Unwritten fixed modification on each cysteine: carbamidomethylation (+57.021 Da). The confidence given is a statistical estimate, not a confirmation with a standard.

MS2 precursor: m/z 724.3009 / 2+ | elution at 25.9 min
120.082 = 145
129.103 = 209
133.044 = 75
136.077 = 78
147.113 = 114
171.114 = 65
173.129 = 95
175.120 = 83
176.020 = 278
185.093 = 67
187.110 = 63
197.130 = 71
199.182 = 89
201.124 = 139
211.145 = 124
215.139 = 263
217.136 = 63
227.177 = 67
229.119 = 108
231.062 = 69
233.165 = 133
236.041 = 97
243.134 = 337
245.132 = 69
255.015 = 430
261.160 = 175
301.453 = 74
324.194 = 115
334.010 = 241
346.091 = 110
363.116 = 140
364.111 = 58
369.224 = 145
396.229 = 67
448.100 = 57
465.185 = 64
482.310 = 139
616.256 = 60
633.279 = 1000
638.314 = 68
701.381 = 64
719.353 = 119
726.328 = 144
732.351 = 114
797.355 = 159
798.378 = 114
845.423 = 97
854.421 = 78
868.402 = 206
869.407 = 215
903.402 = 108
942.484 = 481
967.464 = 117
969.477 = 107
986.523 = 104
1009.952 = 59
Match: DDDCPLVPNCSR
Assignment confidence: 0.99
Mass error: +0.3 ppm
Matched intensity: 26%
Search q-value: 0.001
Source protein: Serine peptidase inhibitor, Kazal type 2, tandem duplicate 5 (spink2.5, A0A0R4IF19)
Position in protein: 18-29
Protein's organism: Danio rerio
Specificity: one end was not made by the enzyme
Ions assigned: 175.12 is y1; 633.28 is y5; 732.35 is y6; 845.42 is y7; 942.48 is y8; 231.06 is b2; 346.09 is b3; 616.26 is y5-NH3; 133.04 is immonium C(cam)

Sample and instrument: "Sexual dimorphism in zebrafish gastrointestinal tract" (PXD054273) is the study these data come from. The sample was prepared from Danio rerio. Sample conditions: material: gastrointestinal tract. Cleavage enzyme: trypsin. MS instrument: Q Exactive HF | fragmentation: HCD.